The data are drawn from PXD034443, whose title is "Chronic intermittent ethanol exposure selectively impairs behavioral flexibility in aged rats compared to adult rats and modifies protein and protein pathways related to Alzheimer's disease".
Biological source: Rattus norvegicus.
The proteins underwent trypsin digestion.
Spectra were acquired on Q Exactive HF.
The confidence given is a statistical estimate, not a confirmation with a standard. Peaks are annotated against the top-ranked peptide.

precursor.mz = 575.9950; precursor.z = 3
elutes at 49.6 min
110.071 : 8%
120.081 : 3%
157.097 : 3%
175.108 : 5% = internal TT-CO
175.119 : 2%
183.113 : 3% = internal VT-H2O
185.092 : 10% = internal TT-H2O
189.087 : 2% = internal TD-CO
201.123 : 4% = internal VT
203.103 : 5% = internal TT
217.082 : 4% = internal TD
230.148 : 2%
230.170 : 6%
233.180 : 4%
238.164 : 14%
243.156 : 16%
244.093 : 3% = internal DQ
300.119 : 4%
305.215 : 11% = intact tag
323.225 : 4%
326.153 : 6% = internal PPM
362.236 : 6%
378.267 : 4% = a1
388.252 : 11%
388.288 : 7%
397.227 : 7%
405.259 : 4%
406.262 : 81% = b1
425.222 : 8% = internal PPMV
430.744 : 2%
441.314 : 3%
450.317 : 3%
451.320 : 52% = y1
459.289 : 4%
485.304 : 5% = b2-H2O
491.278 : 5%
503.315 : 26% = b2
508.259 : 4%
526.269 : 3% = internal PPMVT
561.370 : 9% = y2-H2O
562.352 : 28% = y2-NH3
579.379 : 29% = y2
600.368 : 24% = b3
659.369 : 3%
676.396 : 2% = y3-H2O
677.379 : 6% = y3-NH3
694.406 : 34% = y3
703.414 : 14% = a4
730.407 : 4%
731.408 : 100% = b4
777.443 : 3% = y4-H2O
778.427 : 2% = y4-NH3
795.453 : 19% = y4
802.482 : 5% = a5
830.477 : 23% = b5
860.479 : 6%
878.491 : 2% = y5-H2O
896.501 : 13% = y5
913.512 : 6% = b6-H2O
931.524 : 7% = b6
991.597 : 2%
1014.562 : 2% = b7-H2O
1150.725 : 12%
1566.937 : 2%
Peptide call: (tmtpro)-TPPMVTTDQK(tmtpro) (99%)
Mods: a TMTpro tag on the N-terminus and a TMTpro tag on K10
Chemical formula: C63[13C]14H130N14[15N]4O23S
Calculated monoisotopic mass: 1724.9628 Da
Matched intensity: 79%
Backbone bonds with an ion: 9 of 9
Taxon: Rattus norvegicus
Measured neutral mass: 1724.963 Da